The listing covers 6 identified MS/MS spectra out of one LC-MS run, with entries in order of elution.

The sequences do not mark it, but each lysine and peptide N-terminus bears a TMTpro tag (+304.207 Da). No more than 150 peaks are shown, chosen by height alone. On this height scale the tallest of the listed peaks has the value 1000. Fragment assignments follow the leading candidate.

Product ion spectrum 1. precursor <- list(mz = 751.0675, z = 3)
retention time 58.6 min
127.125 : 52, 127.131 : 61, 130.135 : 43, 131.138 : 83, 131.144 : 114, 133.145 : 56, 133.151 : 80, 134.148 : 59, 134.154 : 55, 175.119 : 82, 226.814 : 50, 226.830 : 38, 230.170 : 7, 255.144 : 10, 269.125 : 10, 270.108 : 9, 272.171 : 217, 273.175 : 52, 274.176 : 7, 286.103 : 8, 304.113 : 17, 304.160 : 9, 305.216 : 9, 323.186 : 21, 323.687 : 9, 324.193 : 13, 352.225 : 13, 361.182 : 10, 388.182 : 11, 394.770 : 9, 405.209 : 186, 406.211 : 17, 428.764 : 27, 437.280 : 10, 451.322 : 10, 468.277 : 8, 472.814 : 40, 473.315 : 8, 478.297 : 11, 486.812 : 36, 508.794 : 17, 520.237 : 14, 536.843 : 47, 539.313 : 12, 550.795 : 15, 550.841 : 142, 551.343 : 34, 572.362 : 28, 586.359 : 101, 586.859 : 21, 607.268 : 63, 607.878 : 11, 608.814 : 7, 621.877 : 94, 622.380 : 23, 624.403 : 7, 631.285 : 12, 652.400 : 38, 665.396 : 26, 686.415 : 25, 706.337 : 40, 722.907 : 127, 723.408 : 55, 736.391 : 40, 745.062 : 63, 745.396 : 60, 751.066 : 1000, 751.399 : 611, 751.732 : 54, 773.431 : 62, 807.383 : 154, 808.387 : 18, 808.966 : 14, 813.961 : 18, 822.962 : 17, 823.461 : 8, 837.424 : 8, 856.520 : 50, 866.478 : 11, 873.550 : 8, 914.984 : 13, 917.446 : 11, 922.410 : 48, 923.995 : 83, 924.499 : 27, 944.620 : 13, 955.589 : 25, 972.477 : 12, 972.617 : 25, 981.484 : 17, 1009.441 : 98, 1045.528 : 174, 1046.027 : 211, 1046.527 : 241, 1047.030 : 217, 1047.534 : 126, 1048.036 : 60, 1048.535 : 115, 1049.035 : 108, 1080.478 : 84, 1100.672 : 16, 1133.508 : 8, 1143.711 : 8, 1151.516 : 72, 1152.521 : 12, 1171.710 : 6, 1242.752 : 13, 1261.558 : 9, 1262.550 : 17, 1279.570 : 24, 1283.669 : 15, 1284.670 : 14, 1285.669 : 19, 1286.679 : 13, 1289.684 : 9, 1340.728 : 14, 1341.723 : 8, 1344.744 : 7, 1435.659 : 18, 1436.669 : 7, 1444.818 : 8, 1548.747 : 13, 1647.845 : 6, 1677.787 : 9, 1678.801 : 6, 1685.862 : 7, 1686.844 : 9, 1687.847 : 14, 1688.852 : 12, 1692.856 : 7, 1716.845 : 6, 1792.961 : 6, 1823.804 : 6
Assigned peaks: 175.119 (y1), 304.160 (y2), 405.209 (y3), 520.237 (y4), 607.268 (y5), 706.337 (y6), 807.383 (y7), 922.410 (y8), 1009.441 (y9), 1080.478 (y10), 1151.516 (y11), 1279.570 (y12), 1435.659 (y14), 1548.747 (y15), 1677.787 (y16), 917.446 (y17 2+), 352.225 (b3 2+), 873.550 (b5), 437.280 (b5 2+), 972.617 (b6), 486.812 (b6 2+), 1100.672 (b7), 550.841 (b7 2+), 1171.710 (b8), 586.359 (b8 2+), 1242.752 (b9), 621.877 (b9 2+), 665.396 (b10 2+), 1444.818 (b11), 722.907 (b11 2+), 773.431 (b12 2+), 822.962 (b13 2+), 866.478 (b14 2+), 923.995 (b15 2+), 388.182 (y3-NH3), 1133.508 (y11-H2O), 1261.558 (y12-H2O), 1262.550 (y12-NH3), 631.285 (y12-H2O 2+), 686.415 (b3-NH3), 856.520 (b5-NH3), 428.764 (b5-NH3 2+), 955.589 (b6-NH3), 478.297 (b6-NH3 2+), 813.961 (b13-H2O 2+), 914.984 (b15-H2O 2+), 944.620 (a6), 1143.711 (a8), 745.062 (precursor-H2O 3+), 751.066 (precursor 3+), 286.103 (internal SDT-H2O), 304.113 (internal SDT), 305.216 (intact tag), 127.125 (tag reporter), 127.131 (tag reporter), 130.135 (tag reporter), 131.138 (tag reporter), 131.144 (tag reporter), 133.145 (tag reporter), 133.151 (tag reporter), 134.148 (tag reporter), 134.154 (tag reporter), 406.211 (y3 13C), 551.343 (b7 2+ 13C), 586.859 (b8 2+ 13C), 622.380 (b9 2+ 13C), 723.408 (b11 2+ 13C), 745.396 (precursor-H2O 3+ 13C), 751.399 (precursor 3+ 13C), 751.732 (precursor 3+ 13C2), 808.387 (y7 13C), 823.461 (b13 2+ 13C), 924.499 (b15 2+ 13C), 1152.521 (y11 13C), 1436.669 (y14 13C), 1678.801 (y16 13C)
First choice: LRELGVQAASDTVSDTER
Probability: 99%

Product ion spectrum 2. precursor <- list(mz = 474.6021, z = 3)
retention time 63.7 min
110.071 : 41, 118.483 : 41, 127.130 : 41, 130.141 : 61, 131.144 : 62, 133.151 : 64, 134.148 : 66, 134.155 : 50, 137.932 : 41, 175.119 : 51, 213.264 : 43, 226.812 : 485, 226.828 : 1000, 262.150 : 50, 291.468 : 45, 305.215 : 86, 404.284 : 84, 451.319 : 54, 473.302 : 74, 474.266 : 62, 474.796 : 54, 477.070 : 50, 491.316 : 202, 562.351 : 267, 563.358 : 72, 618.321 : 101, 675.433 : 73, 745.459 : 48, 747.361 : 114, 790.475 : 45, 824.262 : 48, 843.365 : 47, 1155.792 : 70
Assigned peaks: 175.119 (y1), 618.321 (y5), 747.361 (y6), 404.284 (b1), 491.316 (b2), 562.351 (b3), 675.433 (b4), 305.215 (intact tag), 127.130 (tag reporter), 130.141 (tag reporter), 131.144 (tag reporter), 133.151 (tag reporter), 134.148 (tag reporter), 134.155 (tag reporter), 563.358 (b3 13C)
First choice: VSALENSLER
Probability: 99%

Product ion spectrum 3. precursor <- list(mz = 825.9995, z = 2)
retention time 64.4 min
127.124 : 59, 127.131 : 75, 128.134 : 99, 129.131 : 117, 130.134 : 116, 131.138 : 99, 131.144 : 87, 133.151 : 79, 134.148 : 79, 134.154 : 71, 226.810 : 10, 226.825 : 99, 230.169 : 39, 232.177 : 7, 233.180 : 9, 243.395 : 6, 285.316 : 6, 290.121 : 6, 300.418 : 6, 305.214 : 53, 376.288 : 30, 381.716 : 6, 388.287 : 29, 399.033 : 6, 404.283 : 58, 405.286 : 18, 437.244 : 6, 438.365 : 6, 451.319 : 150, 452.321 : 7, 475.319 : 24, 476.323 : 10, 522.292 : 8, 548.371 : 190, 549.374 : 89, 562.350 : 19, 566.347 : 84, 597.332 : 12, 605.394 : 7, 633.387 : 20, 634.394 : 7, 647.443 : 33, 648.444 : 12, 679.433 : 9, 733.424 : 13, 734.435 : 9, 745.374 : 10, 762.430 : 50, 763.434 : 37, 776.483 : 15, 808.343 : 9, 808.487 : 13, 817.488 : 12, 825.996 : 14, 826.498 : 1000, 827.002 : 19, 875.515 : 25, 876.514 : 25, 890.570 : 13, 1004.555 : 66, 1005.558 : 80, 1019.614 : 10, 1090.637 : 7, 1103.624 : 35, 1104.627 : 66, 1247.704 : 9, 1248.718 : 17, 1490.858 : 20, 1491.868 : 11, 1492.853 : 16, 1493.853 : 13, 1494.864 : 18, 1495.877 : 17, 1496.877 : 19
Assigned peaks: 451.319 (y1), 548.371 (y2), 647.443 (y3), 776.483 (y4), 1247.704 (y9), 404.283 (b1), 475.319 (b2), 562.350 (b3), 633.387 (b4), 762.430 (b5), 875.515 (b6), 1004.555 (b7), 1103.624 (b8), 376.288 (a1), 605.394 (a4), 734.435 (a5), 817.488 (precursor-NH3 2+), 825.996 (precursor 2+), 305.214 (intact tag), 127.124 (tag reporter), 127.131 (tag reporter), 128.134 (tag reporter), 129.131 (tag reporter), 130.134 (tag reporter), 131.138 (tag reporter), 131.144 (tag reporter), 133.151 (tag reporter), 134.148 (tag reporter), 134.154 (tag reporter), 405.286 (b1 13C), 452.321 (y1 13C), 476.323 (b2 13C), 549.374 (y2 13C), 634.394 (b4 13C), 648.444 (y3 13C), 763.434 (b5 13C), 876.514 (b6 13C), 1005.558 (b7 13C)
First choice: VASAEIEVPK
Probability: 99%

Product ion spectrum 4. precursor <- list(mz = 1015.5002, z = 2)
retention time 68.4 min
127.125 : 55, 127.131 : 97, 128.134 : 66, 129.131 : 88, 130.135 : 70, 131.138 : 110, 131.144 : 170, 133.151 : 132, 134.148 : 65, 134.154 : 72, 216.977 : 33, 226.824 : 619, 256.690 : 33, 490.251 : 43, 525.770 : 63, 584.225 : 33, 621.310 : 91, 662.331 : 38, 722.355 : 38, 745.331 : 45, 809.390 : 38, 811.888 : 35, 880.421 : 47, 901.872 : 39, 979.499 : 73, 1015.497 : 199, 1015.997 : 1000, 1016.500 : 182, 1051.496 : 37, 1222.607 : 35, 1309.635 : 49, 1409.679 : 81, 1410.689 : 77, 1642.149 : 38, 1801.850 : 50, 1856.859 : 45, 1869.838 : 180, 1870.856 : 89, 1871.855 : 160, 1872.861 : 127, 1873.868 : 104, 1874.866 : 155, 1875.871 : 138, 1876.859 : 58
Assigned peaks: 1051.496 (y10), 1409.679 (y14), 621.310 (b4), 722.355 (b5), 809.390 (b6), 880.421 (b7), 979.499 (b8), 1015.497 (precursor 2+), 127.125 (tag reporter), 127.131 (tag reporter), 128.134 (tag reporter), 129.131 (tag reporter), 130.135 (tag reporter), 131.138 (tag reporter), 131.144 (tag reporter), 133.151 (tag reporter), 134.148 (tag reporter), 134.154 (tag reporter), 1410.689 (y14 13C)
First choice: GGSDTSAVAMAAAFNAER
Probability: 90%

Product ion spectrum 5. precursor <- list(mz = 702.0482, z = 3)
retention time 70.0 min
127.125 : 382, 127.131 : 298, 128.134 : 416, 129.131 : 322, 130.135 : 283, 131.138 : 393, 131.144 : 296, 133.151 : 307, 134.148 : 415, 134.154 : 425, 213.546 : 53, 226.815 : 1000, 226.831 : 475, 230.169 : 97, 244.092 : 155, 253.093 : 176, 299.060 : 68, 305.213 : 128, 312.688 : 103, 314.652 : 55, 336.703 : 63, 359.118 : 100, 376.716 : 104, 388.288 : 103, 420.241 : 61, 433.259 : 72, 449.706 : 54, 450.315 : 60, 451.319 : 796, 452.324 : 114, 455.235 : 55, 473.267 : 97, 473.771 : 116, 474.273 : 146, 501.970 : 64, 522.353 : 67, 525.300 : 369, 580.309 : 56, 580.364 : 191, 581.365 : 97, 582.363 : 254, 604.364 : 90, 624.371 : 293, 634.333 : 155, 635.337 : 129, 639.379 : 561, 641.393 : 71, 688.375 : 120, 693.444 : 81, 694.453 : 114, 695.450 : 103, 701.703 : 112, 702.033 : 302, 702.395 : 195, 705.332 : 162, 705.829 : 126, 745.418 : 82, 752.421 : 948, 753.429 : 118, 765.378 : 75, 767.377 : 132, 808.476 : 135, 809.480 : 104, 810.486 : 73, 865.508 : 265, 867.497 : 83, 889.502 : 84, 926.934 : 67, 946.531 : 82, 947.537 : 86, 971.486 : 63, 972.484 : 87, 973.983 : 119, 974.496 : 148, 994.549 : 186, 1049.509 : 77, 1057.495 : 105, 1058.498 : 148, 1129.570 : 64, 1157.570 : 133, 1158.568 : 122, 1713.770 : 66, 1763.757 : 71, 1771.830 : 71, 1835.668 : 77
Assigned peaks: 451.319 (y1), 582.363 (y2), 639.379 (y3), 867.497 (y5), 525.300 (b2), 624.371 (b3), 752.421 (b4), 865.508 (b5), 994.549 (b6), 359.118 (internal NED), 305.213 (intact tag), 127.125 (tag reporter), 127.131 (tag reporter), 128.134 (tag reporter), 129.131 (tag reporter), 130.135 (tag reporter), 131.138 (tag reporter), 131.144 (tag reporter), 133.151 (tag reporter), 134.148 (tag reporter), 134.154 (tag reporter), 452.324 (y1 13C), 753.429 (b4 13C)
First choice: GYVQIENEDLGMK
Probability: 99%
Probably co-isolated: DVDMFSGVHDIEK (3+), giving 580.364 (y2), 634.333 (b3), 693.444 (y3), 765.378 (b4), 808.476 (y4)

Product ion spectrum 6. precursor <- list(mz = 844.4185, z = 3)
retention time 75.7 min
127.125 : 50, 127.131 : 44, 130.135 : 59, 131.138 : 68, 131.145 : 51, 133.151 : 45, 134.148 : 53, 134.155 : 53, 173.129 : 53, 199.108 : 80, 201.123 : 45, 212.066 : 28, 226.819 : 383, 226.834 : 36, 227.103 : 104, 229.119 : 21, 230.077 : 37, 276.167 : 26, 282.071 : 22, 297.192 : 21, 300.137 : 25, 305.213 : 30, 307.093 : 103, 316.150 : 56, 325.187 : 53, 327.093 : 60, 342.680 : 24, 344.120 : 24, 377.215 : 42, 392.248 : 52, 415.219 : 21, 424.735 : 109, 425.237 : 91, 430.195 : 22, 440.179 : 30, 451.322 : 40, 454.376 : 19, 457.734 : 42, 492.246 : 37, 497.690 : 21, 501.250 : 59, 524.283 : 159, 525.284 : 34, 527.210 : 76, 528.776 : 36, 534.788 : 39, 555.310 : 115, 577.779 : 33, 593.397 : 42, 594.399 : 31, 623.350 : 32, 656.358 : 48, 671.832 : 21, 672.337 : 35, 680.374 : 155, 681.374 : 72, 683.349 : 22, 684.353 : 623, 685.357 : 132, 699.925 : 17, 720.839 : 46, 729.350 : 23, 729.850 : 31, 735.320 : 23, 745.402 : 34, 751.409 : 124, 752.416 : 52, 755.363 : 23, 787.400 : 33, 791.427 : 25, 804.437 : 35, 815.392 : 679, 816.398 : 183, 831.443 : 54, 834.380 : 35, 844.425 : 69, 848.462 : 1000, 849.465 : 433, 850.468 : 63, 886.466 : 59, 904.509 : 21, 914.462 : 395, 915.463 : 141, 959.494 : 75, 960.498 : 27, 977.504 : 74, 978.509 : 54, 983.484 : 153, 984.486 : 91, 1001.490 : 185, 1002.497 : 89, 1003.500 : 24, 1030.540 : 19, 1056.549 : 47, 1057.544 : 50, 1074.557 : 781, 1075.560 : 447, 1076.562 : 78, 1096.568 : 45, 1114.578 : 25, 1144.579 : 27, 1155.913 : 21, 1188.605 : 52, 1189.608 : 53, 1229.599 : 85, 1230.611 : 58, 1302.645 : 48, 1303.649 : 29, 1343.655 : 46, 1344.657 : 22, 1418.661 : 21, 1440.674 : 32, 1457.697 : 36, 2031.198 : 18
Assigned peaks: 276.167 (y2), 377.215 (y3), 524.283 (y4), 623.350 (y5), 680.374 (y6), 751.409 (y7), 848.462 (y8), 424.735 (y8 2+), 977.504 (y9), 1074.557 (y10), 1188.605 (y11), 1302.645 (y12), 392.248 (b1), 555.310 (b2), 684.353 (b3), 815.392 (b4), 914.462 (b5), 1001.490 (b6), 1114.578 (b7), 1229.599 (b8), 1343.655 (b9), 1457.697 (b10), 831.443 (y8-NH3), 959.494 (y9-H2O), 1056.549 (y10-H2O), 528.776 (y10-H2O 2+), 983.484 (b6-H2O), 1096.568 (b7-H2O), 1440.674 (b10-NH3), 656.358 (a3), 787.400 (a4), 886.466 (a5), 173.129 (internal SL-CO), 199.108 (internal PE-CO), 201.123 (internal SL), 227.103 (internal PE), 229.119 (internal LD), 230.077 (internal DN), 316.150 (internal SLD), 325.187 (internal PAGV), 344.120 (internal DNN), 415.219 (internal VSLD), 430.195 (internal SLDN), 305.213 (intact tag), 127.125 (tag reporter), 127.131 (tag reporter), 130.135 (tag reporter), 131.138 (tag reporter), 131.145 (tag reporter), 133.151 (tag reporter), 134.148 (tag reporter), 134.155 (tag reporter), 425.237 (y8 2+ 13C), 525.284 (y4 13C), 681.374 (y6 13C), 685.357 (b3 13C), 752.416 (y7 13C), 816.398 (b4 13C), 849.465 (y8 13C), 850.468 (y8 13C2), 915.463 (b5 13C), 960.498 (y9-H2O 13C), 978.509 (y9 13C), 984.486 (b6-H2O 13C), 1002.497 (b6 13C), 1003.500 (b6 13C2), 1057.544 (y10-H2O 13C), 1075.560 (y10 13C), 1076.562 (y10 13C2), 1189.608 (y11 13C), 1230.611 (b8 13C), 1303.649 (y12 13C), 1344.657 (b9 13C)
First choice: SYEMVSLDNNPEPAGVFTTR
Probability: 99%

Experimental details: The sample comes from Bdellovibrio bacteriovorus HD100. Sample details: strain: HD100 and K-12 MG1655; material: cell pellet; genotype: wild type; medium: Ca/HEPES buffer. Proteolysis was carried out with trypsin. Mass spectrometer: Orbitrap Fusion Lumos.